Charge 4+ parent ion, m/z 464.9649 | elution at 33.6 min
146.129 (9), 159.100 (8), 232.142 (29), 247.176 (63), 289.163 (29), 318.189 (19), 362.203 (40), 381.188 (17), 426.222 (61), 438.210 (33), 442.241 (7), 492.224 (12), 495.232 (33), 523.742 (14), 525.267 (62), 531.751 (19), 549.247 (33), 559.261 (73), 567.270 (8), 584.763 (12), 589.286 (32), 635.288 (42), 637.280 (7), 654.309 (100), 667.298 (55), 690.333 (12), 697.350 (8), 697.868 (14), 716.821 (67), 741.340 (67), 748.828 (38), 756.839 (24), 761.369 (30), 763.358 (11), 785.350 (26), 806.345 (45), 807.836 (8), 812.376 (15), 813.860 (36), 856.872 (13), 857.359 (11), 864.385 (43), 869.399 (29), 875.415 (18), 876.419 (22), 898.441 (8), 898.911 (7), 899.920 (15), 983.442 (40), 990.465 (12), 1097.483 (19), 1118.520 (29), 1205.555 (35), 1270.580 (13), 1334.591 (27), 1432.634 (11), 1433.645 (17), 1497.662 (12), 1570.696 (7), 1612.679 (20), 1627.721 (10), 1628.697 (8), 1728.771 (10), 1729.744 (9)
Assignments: 146.129 = c1, 232.142 = z2, 247.176 = c2, 289.163 = z3, 362.203 = c3, 381.188 = z7^2+, 426.222 = z4, 438.210 = z8^2+, 442.241 = y4, 492.224 = c9^2+, 495.232 = z9^2+, 523.742 = z10^2+, 525.267 = c4, 549.247 = c10^2+, 559.261 = z11^2+, 584.763 = c11^2+, 589.286 = z5, 635.288 = c12^2+, 654.309 = c5, 667.298 = z13^2+, 690.333 = z6, 716.821 = c13^2+, 741.340 = c6, 748.828 = z14^2+, 761.369 = z7, 785.350 = c14^2+, 806.345 = z15^2+, 812.376 = c7, 813.860 = c15^2+, 856.872 = z16^2+, 864.385 = c16^2+, 869.399 = c8, 875.415 = z8, 876.419 = z8+1, 983.442 = c9, 990.465 = z9+1, 1097.483 = c10, 1118.520 = z11+1, 1205.555 = z12+1, 1334.591 = z13+1, 1432.634 = c13, 1433.645 = c13 iso1, 1497.662 = z14+1, 1612.679 = z15+1
Putative peptide: KTDYESAGNNATYHGTK, 99%
Modified residues: none | Calculated monoisotopic mass: 1855.8337 Da | Share of listed intensity explained: 87%

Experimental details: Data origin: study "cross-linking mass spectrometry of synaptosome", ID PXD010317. Sample origin: Mus musculus. Recorded for this sample: run type: fraction series; strain: C57BL/6; material: hippocampus; extract: synaptosome fraction; treatment: DSSO cross-linking; fraction: SCX fraction 19. Cleavage enzyme: trypsin. Mass spectrometer LTQ Orbitrap Elite, fragmentation ETD.